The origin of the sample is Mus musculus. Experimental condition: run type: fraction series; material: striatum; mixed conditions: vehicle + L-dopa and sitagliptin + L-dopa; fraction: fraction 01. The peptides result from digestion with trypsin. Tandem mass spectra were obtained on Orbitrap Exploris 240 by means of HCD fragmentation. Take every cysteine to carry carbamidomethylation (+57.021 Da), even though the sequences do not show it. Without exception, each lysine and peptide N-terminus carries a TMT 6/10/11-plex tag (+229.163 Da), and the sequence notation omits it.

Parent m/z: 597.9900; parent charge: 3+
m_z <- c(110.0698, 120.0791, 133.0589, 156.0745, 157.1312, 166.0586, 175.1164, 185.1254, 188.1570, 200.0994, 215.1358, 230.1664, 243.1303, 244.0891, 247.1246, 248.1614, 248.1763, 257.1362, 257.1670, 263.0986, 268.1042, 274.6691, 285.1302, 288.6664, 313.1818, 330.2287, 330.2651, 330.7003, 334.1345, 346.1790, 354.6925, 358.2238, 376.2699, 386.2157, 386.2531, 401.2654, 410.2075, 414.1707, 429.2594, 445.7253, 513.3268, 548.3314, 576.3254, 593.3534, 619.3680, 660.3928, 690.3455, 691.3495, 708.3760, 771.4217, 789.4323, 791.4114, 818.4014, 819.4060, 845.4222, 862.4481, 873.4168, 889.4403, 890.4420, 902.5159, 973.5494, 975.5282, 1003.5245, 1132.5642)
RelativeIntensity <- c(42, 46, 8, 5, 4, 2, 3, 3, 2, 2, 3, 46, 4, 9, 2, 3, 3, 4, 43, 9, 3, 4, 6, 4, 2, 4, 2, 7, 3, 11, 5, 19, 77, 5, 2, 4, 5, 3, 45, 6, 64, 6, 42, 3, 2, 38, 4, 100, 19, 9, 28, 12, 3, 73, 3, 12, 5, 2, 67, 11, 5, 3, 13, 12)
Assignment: QAFDQALEFHK (confidence 0.99)
Chemical formula: C77[13C]8H128N18[15N]2O22
Monoisotopic mass: 1790.9721 Da
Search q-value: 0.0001
From protein: AT-rich interactive domain-containing protein 4B (Arid4b, A2CG63)
Protein positions: 247-257
Precursor neutral mass: 1790.948 Da
Order taken from the database: none
Explained peaks: 691.3495 -> b4, 376.2699 -> y1, 819.4060 -> b5, 890.4420 -> b6, 513.3268 -> y2, 120.0791 -> F immonium, 230.1664 -> intact tag, 429.2594 -> b2, 257.1670 -> y2 2+, 110.0698 -> H immonium, 576.3254 -> b3, 660.3928 -> y3, 789.4323 -> y4, 358.2238 -> b1, 1003.5245 -> b7, 862.4481 -> a6, 791.4114 -> a5, 1132.5642 -> b8, 902.5159 -> y5, 244.0891 -> internal-DQ, 771.4217 -> y4-H2O, 263.0986 -> internal-FD, 330.7003 -> y3 2+, 548.3314 -> a3, 285.1302 -> internal-FH, 386.2157 -> y4-H2O 2+, 873.4168 -> b6-NH3, 973.5494 -> y6, 330.2287 -> a1, 401.2654 -> a2, 257.1362 -> internal-FH-CO, 157.1312 -> internal-AL-CO, 243.1303 -> internal-LE, 334.1345 -> internal-AFD, 975.5282 -> a7, 414.1707 -> internal-EFH, 215.1358 -> internal-LE-CO, 185.1254 -> internal-AL, 200.0994 -> internal-QA, 313.1818 -> internal-QAL